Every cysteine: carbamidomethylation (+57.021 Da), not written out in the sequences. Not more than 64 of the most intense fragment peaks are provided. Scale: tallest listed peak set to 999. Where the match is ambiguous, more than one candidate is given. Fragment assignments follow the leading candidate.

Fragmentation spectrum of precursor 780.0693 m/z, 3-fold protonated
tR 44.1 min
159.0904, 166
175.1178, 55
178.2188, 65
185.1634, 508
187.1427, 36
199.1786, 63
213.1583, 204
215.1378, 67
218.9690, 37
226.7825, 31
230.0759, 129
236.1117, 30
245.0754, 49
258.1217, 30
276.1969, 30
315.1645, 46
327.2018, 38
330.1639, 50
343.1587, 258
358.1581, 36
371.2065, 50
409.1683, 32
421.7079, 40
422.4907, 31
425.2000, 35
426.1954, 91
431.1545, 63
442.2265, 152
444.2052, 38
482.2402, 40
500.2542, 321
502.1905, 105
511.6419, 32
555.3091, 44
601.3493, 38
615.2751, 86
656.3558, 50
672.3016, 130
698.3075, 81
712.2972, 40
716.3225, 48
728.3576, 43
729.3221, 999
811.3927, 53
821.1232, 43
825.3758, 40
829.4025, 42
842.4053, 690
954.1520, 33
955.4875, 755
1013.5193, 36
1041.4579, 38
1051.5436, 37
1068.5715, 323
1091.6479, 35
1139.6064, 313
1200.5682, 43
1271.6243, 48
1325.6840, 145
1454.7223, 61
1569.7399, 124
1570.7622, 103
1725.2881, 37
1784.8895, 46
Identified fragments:
y7: 729.3221
y9: 955.4875
y8: 842.4053
a2: 185.1634
y10: 1068.5715
y4: 500.2542
y11: 1139.6064
int(LND): 343.1587
b2: 213.1583
imm(W): 159.0904
b4: 442.2265
y12: 1325.6840
y6: 672.3016
int(ND): 230.0759
int(DEWA): 502.1905
y5: 615.2751
int(IT): 215.1378
int(DEW): 431.1545
y13: 1454.7223
y1: 175.1178
int(WAI): 371.2065
int(DIT): 330.1639
b6: 656.3558
int(DE): 245.0754
b5: 555.3091
y7-NH3: 712.2972
y8-NH3: 825.3758
y4-H2O: 482.2402
y8++: 421.7079
int(NDIT): 444.2052
b3: 327.2018
y10-NH3: 1051.5436
int(IT-CO): 187.1427
int(IDE): 358.1581
b4-NH3: 425.2000
int(WA): 258.1217
Sequences that fit:
1. VLNDITIDEWAIIIGGDSHTR, probability 99%
Elemental formula: C103H164N28O34; Error: -4.4 ppm; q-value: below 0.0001; Protein: Aconitase (Fjoh_1951, A5FII7); Organism: Flavobacterium johnsoniae; Observed mass: 2337.186 Da

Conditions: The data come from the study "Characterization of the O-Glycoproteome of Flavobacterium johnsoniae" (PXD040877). This sample is of Flavobacterium johnsoniae UW101 origin. Experimental condition: strain: UW101; material: soluble fraction; extract: SDS-PAGE gel bands, trypsin digest. Protein cleavage by trypsin. Recorded on Orbitrap Fusion Lumos.